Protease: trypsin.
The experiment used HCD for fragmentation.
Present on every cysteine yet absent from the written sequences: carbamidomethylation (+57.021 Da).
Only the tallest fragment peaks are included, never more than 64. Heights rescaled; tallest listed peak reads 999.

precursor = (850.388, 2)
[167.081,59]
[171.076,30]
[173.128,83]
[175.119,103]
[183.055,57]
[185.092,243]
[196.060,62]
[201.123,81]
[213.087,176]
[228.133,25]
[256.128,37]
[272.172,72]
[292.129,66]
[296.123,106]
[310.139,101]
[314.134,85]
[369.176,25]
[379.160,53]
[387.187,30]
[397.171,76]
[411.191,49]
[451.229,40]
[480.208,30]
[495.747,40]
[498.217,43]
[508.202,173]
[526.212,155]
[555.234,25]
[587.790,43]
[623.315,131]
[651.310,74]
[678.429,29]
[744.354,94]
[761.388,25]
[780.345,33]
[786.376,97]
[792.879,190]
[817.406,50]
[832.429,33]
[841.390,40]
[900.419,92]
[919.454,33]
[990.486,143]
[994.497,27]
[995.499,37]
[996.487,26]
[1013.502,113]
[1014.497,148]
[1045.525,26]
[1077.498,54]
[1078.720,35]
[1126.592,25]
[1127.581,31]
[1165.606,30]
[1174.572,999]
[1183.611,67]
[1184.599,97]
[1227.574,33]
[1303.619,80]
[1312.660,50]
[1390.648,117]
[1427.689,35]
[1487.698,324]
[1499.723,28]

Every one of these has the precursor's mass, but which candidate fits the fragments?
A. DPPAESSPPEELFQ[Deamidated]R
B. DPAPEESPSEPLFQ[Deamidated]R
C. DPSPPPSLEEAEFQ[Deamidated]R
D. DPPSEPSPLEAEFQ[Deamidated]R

D (DPPSEPSPLEAEFQ[Deamidated]R). Matching the b and y ions to the spectrum gives 9 for A, 6 for B, 10 for C and 17 for D.

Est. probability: 0.90
Fragment assignments: 175.119 is y1, 185.092 is a2, 213.087 is b2, 292.129 is b3-H2O, 296.123 is int(PSE-H2O), 310.139 is b3, 314.134 is int(PSE), 369.176 is a4, 379.160 is b4-H2O, 397.171 is b4, 451.229 is y3, 495.747 is y8^2+, 498.217 is a5, 508.202 is b5-H2O, 526.212 is b5, 587.790 is y10^2+, 651.310 is y5, 744.354 is y13^2+, 780.345 is y6, 792.879 is y14^2+, 841.390 is precursor-H2O^2+, 990.486 is y8, 1174.572 is y10, 1303.619 is y11, 1390.648 is y12, 1487.698 is y13